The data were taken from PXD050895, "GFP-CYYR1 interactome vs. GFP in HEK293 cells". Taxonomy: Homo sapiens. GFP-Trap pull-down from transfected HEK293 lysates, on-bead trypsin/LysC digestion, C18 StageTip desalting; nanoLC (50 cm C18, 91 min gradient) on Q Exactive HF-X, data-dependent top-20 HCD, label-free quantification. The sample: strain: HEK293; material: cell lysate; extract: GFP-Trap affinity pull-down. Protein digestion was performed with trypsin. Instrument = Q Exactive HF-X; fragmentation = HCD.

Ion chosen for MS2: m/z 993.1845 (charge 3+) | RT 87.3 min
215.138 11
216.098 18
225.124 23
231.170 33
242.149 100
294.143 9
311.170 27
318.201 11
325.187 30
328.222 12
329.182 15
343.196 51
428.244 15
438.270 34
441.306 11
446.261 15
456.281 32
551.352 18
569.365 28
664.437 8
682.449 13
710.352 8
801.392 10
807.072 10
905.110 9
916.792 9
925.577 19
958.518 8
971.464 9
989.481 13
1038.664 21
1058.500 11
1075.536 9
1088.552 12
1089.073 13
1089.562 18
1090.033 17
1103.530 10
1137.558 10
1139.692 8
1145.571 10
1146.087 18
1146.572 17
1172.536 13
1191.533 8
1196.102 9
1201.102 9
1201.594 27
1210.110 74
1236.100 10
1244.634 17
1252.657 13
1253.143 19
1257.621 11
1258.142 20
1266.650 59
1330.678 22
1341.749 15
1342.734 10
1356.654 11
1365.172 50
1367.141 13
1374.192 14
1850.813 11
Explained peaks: b2 (242.149) | b21²⁺ (1210.110) | b22²⁺ (1266.650) | b3 (343.196) | b4-H2O (438.270) | y2 (231.170) | b4 (456.281) | b3-H2O (325.187) | b5 (569.365) | int(IQS-H2O) (311.170) | b21-NH3²⁺ (1201.594) | b2-NH3 (225.124) | b23²⁺ (1330.678) | b9 (1038.664) | b22-NH3²⁺ (1258.142) | b8 (925.577) | int(QS) (216.098) | b5-H2O (551.352) | y4 (446.261) | y4-H2O (428.244) | b12 (1341.749) | int(IQS) (329.182) | b24²⁺ (1374.192) | b6 (682.449) | int(TII) (328.222) | b19²⁺ (1088.552) | int(TI) (215.138) | y3 (318.201) | int(TIIL) (441.306) | b21-H2O²⁺ (1201.102) | y21-H2O²⁺ (1196.102) | b6-H2O (664.437) | b10 (1139.692)
Sequence: IQTIILKDITSDSENSNFRNEIQSLV [99%]
Modifications: none; Chemical formula: C128H213N35O46; Theoretical neutral mass: 2976.5404 Da; Error: -2.9 ppm; Share of listed intensity explained: 67%; Cleavages seen: 14 of 25; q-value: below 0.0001; Protein: Tumor necrosis factor receptor superfamily member 6 (FAS, P25445); Protein positions: 310-335; Taxon: Homo sapiens; Measured neutral mass: 2976.532 Da